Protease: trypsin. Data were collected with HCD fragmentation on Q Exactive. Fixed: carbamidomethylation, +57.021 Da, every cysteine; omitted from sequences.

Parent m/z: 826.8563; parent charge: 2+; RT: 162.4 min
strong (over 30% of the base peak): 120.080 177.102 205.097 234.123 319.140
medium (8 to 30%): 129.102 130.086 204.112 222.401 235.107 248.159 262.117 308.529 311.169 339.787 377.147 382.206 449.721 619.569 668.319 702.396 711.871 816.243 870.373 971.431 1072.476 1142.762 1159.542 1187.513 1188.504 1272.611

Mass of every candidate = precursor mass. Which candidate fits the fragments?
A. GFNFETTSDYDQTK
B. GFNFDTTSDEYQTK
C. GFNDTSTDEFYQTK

B, sequence GFNFDTTSDEYQTK.

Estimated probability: 99%
Ions assigned: imm. F (120.08), y1-H2O (129.10), y1-NH3 (130.09), a2 (177.10), b2 (205.10), internal FN-CO (234.12), y2 (248.16), internal FN (262.12), b3 (319.14), internal NFD (377.15), y5 (668.32), b8 (870.37), y8 (971.43), y9 (1072.48), y10 (1187.51)